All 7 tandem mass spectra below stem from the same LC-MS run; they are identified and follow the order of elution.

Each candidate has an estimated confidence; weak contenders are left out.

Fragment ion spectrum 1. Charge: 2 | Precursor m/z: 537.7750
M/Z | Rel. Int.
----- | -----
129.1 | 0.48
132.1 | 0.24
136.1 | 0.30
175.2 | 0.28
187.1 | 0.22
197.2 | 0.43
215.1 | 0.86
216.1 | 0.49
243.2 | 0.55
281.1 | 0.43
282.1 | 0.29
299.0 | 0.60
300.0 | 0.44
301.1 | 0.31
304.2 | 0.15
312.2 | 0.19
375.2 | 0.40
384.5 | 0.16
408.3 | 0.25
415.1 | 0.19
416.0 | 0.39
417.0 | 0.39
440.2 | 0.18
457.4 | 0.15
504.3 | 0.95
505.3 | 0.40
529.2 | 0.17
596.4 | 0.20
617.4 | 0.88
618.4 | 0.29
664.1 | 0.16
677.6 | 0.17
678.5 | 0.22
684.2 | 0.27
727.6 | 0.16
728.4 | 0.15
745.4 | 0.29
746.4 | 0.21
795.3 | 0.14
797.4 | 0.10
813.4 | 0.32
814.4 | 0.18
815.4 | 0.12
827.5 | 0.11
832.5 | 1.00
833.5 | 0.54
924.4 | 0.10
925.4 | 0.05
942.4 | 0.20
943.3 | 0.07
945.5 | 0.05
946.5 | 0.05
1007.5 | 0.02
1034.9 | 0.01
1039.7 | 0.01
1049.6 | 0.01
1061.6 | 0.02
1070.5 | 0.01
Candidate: ELSQLEAER
Confidence: high
Neutral mass: 1073.535 Da
Residues whose order the peaks leave open: none
Identified fragments: y1 (175.2) | a2 (215.1) | b2 (243.2) | y2 (304.2) | b3-H2O (312.2) | y3 (375.2) | b4-H2O (440.2) | y4 (504.3) | y4 isotope (505.3) | y5 (617.4) | y5 isotope (618.4) | y6 (745.4) | y7 (832.5) | y7 isotope (833.5) | y8 (945.5)

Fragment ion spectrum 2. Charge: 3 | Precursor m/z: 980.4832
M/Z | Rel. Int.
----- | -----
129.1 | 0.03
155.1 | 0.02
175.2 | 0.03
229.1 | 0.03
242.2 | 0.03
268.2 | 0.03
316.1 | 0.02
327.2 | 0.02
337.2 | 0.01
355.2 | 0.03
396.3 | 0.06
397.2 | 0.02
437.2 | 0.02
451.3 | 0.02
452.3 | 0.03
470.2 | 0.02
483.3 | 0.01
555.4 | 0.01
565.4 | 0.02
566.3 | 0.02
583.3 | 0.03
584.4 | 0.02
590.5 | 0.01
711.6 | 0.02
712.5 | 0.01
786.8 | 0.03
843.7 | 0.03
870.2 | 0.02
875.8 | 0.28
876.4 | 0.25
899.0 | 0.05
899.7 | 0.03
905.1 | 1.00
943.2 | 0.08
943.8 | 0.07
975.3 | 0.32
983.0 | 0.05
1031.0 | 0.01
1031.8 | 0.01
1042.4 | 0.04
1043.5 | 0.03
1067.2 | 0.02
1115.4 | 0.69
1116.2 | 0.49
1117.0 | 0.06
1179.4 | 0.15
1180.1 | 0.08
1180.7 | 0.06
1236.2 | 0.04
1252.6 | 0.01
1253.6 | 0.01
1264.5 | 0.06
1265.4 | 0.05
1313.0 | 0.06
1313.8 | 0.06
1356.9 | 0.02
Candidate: IDSPGLKPASQQVYRKEPYSEEMMR
Confidence: high
Neutral mass: 2938.428 Da
Residues whose order the peaks leave open: I1-D2, P4-G5, P8-E17, P18-E21, E22-M24
Identified fragments: y1 (175.2) | b2 (229.1) | b3 (316.1) | b5-H2O (452.3) | b5 (470.2) | b6-H2O (565.4) | y4 (566.3) | b6 (583.3) | y22+++ (875.8) | b16-H2O++ or b16-NH3++ (876.4) | y8 (1042.4) | y8 isotope (1043.5) | y18++ (1115.4) | y19++ (1179.4) | y22++ (1313.0)

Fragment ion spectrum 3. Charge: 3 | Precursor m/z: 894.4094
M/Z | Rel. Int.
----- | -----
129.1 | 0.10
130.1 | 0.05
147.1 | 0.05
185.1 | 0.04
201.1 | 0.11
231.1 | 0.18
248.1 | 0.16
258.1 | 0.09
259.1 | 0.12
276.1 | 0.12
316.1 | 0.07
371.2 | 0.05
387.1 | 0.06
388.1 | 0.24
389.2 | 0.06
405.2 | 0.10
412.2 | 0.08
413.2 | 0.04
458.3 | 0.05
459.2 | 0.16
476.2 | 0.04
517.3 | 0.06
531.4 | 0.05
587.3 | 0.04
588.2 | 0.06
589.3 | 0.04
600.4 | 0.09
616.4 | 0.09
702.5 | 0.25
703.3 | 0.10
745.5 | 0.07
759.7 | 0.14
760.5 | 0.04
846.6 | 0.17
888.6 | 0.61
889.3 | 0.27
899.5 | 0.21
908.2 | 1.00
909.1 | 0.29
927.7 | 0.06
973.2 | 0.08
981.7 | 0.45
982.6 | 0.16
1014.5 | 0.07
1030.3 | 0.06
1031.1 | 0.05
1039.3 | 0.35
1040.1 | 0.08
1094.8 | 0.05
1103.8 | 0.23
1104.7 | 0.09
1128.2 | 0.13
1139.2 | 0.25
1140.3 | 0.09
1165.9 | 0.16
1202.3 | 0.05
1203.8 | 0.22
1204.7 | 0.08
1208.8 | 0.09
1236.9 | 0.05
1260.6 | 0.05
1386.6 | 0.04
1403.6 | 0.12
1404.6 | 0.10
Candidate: QFEAEDFPSLNPEYEREPNQNK
Confidence: high
Neutral mass: 2680.206 Da
Residues whose order the peaks leave open: Q1-F2, P8-N11, P12-Y14, E15-E17, P18-N21
Identified fragments: y1-H2O (129.1) | y1 (147.1) | a2 (248.1) | b2-H2O (258.1) | b2-NH3 (259.1) | b2 (276.1) | y3-H2O (371.2) | b3-H2O (387.1) | b3-NH3 (388.1) | b3 (405.2) | b4-H2O (458.3) | b4-NH3 (459.2) | b4 (476.2) | b5-H2O (587.3) | b5-NH3 (588.2) | y5 (600.4) | y11++ (702.5) | y12++ or y19+++ (759.7) | p-H2O+++ (888.6) | y15++ (908.2) | y16++ (981.7) | y8 (1014.5) | y17++ (1039.3) | y18++ (1103.8) | y19++ (1139.2) | b20-H2O++ (1202.3) | y20++ (1203.8) | b11-H2O (1260.6) | y11-NH3 (1386.6) | y11 (1403.6) | y11 isotope (1404.6)

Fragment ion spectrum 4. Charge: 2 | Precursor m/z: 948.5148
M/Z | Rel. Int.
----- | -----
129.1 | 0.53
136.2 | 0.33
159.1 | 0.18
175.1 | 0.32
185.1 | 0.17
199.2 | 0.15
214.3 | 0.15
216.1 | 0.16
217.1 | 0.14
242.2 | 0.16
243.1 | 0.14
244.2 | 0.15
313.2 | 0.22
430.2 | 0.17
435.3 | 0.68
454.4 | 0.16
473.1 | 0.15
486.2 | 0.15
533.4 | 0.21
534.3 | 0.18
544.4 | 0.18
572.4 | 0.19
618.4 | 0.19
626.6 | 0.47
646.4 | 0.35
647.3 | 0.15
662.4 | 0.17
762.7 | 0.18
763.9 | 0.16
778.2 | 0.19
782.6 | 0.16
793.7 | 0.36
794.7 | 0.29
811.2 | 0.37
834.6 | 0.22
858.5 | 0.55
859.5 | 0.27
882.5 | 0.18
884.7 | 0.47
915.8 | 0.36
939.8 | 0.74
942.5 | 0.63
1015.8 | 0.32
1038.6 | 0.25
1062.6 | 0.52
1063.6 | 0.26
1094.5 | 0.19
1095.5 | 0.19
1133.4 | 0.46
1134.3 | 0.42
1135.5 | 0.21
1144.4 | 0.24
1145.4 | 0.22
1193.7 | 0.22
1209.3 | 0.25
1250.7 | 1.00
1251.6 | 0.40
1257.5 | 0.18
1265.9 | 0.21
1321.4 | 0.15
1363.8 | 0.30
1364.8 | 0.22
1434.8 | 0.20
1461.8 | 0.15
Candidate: KFGEAIGMGFPVKVPYR
Confidence: high
Neutral mass: 1895.015 Da
Residues whose order the peaks leave open: G9-F10, P11-V12, K13-V14, P15-Y16
Identified fragments: imm(Y) (136.2) | y1 (175.1) | y3 (435.3) | b5 (533.4) | a6 (618.4) | b6 (646.4) | b6 isotope (647.3) | y5 (662.4) | y14++ (782.6) | y15++ (811.2) | y7 (858.5) | y7 isotope (859.5) | y16++ (884.7) | p-H2O++ (939.8) | b10 (1038.6) | y9 (1062.6) | y9 isotope (1063.6) | y10 (1193.7) | y11 (1250.7) | y11 isotope (1251.6) | y12 (1363.8) | y12 isotope (1364.8) | y13 (1434.8) | b14 (1461.8)

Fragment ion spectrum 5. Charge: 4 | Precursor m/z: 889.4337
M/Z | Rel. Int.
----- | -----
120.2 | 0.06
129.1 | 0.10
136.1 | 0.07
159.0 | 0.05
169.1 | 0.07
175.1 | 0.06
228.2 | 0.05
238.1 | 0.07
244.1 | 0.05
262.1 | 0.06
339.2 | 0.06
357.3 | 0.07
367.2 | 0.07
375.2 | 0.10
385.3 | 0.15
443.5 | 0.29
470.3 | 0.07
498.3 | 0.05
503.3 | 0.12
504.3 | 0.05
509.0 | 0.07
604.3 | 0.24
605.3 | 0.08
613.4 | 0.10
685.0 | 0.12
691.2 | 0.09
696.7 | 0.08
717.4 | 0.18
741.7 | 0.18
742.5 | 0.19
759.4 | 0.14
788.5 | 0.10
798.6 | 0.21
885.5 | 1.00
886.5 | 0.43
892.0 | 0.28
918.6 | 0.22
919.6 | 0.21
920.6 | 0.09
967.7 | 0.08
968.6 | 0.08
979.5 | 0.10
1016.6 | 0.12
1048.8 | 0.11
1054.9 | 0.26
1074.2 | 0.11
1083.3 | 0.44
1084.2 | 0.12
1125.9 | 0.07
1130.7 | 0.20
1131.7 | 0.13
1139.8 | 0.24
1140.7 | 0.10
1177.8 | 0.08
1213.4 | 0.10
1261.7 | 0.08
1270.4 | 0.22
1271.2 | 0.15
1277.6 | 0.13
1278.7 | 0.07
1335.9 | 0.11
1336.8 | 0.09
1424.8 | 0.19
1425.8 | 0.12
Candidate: LNTHNRNEPEYNIGQPGTEIFNMPAITGAGGGGK
Confidence: fairly high
Neutral mass: 3553.706 Da
Residues whose order the peaks leave open: L1-N2, T3-E8, P9-Y11, G14-E19, G28-A29, G30-K34
Identified fragments: imm(F) (120.2) | y1-H2O (129.1) | imm(Y) (136.1) | b2 (228.2) | y3-NH3 (244.1) | y5-H2O (357.3) | y5 (375.2) | y11++ (443.5) | y7 (503.3) | y7 isotope (504.3) | y12++ (509.0) | y8 (604.3) | y8 isotope (605.3) | b11++ (685.0) | y9 (717.4) | b12++ (741.7) | y10 (788.5) | b13++ (798.6) | y11 (885.5) | y11 isotope (886.5) | b8 (979.5) | y12 (1016.6) | b19++ (1083.3) | y13 (1130.7) | y13 isotope (1131.7) | b20++ (1139.8) | b21++ (1213.4) | b22++ (1270.4) | y14 (1277.6) | y14 isotope (1278.7) | b23++ (1335.9)

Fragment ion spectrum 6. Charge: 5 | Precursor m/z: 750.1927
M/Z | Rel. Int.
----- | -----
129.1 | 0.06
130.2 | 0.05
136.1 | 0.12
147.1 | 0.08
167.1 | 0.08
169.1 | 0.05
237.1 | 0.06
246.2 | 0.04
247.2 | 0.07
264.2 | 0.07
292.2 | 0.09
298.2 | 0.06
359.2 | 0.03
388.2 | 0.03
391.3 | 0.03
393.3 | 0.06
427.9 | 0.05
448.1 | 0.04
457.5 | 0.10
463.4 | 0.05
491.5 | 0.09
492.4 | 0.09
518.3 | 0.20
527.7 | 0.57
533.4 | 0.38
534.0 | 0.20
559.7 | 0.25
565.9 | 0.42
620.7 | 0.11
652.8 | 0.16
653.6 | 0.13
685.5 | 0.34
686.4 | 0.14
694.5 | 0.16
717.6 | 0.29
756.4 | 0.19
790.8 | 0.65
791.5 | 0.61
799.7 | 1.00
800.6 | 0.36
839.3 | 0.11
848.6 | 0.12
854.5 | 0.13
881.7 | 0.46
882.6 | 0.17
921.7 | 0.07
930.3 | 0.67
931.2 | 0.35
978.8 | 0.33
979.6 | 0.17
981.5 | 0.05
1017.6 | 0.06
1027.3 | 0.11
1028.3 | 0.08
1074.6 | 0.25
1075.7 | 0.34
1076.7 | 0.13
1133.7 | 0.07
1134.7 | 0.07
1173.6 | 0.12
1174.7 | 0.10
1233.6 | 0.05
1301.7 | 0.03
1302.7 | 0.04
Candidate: QYLSSHSSVFNHPLPPPPPVTYQVGYGHLSTLVK
Confidence: fairly high
Neutral mass: 3745.927 Da
Residues whose order the peaks leave open: Q1-Y2, L3-S4, S5-H12, P13-L14, P19-Y22, G27-T31
Identified fragments: y1-H2O (129.1) | imm(Y) (136.1) | y1 (147.1) | y2 (246.2) | a2 (264.2) | b2 (292.2) | y3 (359.2) | b3-NH3 (388.2) | y8++ (427.9) | b4 (492.4) | y17+++ (620.7) | y18+++ (652.8) | y19+++ or b12-H2O++ (685.5) | b12++ (694.5) | y20+++ (717.6) | b14++ (799.7) | y8 (854.5) | y16++ (881.7) | y17++ (930.3) | y18++ (978.8) | y9 (1017.6) | y19++ (1027.3) | y10 (1074.6) | y20++ (1075.7) | y11 (1173.6) | y11 isotope (1174.7) | b11-NH3 (1233.6) | y12 (1301.7)

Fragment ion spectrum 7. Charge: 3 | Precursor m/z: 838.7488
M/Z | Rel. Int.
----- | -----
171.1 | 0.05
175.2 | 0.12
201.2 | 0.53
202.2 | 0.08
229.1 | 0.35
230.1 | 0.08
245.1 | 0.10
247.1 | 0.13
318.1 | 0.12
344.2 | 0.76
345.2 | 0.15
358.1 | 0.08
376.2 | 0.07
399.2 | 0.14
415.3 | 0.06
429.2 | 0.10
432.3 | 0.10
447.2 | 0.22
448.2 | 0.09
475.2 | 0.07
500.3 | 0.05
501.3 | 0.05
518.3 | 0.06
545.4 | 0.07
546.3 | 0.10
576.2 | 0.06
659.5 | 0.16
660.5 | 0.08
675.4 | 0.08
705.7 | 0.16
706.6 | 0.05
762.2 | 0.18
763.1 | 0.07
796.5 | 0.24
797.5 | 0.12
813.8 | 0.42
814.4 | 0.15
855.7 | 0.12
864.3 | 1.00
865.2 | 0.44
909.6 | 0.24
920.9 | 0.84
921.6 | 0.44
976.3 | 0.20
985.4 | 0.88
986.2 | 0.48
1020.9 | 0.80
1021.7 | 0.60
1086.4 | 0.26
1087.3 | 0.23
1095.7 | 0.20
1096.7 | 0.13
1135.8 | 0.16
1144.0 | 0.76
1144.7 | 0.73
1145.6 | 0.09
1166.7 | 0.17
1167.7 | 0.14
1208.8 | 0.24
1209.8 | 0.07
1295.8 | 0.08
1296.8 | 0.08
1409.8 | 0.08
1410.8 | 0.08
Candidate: VEDMAELTCLNEASVLHNLKER
Confidence: high
Neutral mass: 2513.225 Da
Residues whose order the peaks leave open: V1-E2, S14-V15, K20-E21
Identified fragments: y1 (175.2) | a2 (201.2) | b2 (229.1) | b3 (344.2) | y3-NH3 (415.3) | y3 (432.3) | a4 (447.2) | b4 (475.2) | a5 (518.3) | y4 (545.4) | b5 (546.3) | y5 (659.5) | y5 isotope (660.5) | y12++ (705.7) | y13++ (762.2) | y6 (796.5) | y6 isotope (797.5) | y14++ (813.8) | y15++ (864.3) | y7 (909.6) | y16++ (920.9) | b18++ or y17++ (985.4) | y18++ (1020.9) | y19++ (1086.4) | y9 (1095.7) | y9 isotope (1096.7) | y20++ (1144.0) | y10 (1166.7) | y10 isotope (1167.7) | y11 (1295.8) | y12 (1409.8) | y12 isotope (1410.8)

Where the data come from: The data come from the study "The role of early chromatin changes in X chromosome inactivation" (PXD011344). The sample analysed here came from Mus musculus. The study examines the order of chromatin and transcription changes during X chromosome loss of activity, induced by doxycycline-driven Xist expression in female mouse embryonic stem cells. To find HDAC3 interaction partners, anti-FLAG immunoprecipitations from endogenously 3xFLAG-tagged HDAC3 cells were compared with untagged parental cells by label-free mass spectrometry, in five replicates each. Sample conditions: strain: TX1072 female embryonic stem cell line or derived clone; material: embryonic stem cell nuclear extract; extract: anti-FLAG immunoprecipitation, on-bead digest. Proteins were cut into peptides with trypsin. Spectra from Orbitrap Fusion, fragmentation method HCD. The fragment scans are low resolution (about ±0.5 m/z).